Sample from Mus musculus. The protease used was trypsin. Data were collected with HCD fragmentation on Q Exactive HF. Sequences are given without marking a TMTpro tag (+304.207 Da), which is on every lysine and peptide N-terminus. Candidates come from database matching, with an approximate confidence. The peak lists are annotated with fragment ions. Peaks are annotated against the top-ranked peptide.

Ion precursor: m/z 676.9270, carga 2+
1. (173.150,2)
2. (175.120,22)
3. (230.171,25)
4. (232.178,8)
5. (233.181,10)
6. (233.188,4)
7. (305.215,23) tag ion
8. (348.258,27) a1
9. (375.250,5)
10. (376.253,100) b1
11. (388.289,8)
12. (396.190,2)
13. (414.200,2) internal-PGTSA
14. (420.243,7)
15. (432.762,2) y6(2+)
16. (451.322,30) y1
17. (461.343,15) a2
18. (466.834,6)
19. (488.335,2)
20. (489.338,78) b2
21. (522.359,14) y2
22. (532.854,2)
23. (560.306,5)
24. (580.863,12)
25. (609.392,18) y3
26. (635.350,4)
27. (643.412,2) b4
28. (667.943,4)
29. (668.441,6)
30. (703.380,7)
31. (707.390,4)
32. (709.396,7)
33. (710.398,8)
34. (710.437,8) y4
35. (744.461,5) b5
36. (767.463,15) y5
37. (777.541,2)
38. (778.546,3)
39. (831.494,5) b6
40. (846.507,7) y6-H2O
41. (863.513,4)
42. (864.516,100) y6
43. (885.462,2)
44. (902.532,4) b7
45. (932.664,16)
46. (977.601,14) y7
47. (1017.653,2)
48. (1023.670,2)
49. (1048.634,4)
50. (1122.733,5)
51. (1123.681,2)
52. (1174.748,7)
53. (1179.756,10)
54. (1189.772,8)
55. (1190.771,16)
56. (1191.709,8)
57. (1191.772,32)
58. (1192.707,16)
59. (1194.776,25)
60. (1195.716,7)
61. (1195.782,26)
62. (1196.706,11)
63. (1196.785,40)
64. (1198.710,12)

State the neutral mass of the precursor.
1351.839 Da, the result of (m/z minus 1.00728) times 2.

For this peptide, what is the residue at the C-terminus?
K = lysine.

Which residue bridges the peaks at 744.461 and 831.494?
Between the peaks lies a gap of 87.033, matching serine (S), for which the residue mass is 87.032.

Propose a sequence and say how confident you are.
ALPGTSAK
Probability: 99%
Other candidates: nothing close

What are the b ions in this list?
b1, b2, b4, b5, b6 and b7.

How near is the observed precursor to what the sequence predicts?
Theoretical m/z = 676.9233, thus error = +5.5 ppm.

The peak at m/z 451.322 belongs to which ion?
m/z 451.322 corresponds to y1, i.e. the last residue (K), charge 1+.